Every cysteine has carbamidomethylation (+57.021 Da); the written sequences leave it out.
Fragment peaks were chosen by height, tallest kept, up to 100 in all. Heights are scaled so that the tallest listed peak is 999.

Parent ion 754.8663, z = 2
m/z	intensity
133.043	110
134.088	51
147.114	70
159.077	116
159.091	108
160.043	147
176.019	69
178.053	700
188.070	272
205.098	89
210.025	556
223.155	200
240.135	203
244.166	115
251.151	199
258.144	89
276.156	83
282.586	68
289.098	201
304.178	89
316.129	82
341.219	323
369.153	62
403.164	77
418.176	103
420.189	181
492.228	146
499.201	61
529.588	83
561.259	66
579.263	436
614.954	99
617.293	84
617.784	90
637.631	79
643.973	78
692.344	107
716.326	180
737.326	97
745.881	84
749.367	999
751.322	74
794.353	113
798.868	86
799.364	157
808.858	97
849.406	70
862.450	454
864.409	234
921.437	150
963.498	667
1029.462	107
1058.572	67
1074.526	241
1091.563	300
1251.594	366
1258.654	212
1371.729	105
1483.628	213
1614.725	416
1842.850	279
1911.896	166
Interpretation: ASVCQTIGISSEEK, very high
Elemental formula: C61H105N17O25S; Mass error: -0.5 ppm; Bond coverage: 11 of 13; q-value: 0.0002; Protein: Structural maintenance of chromosomes flexible hinge domain-containing protein 1 (Smchd1, Q6P5D8); Position in protein: 58-71; Taxon: Mus musculus; Neutral mass: 1507.718 Da
Annotation:
m/z 147.114: y1
m/z 276.156: y2
m/z 492.228: y4
m/z 579.263: y5
m/z 692.344: y6
m/z 749.367: y7
m/z 862.450: y8
m/z 963.498: y9
m/z 1091.563: y10
m/z 1251.594: y11
m/z 159.077: b2
m/z 258.144: b3
m/z 418.176: b4
m/z 561.259: y5-18
m/z 1074.526: y10-17
m/z 617.293: y11-18^2+
m/z 617.784: y11-17^2+
m/z 240.135: b3-18
m/z 799.364: b8-18
m/z 289.098: internal CQ
m/z 133.043: C(cam) immonium

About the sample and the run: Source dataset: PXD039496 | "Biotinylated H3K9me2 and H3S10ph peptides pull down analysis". Origin (species): Mus musculus. Sample details: strain: EGFP-SSC cell line; material: spermatogonial stem cell lysate; treatment: H3K9me2 peptide bait; time: 48 h differentiation co-culture; extract: biotin-streptavidin peptide pull-down, on-bead digest. The protease here was trypsin. The experiment used Orbitrap Fusion Lumos as its mass spectrometer. Processing: isotope clusters collapsed and converted to charge 1; other peaks left as measured.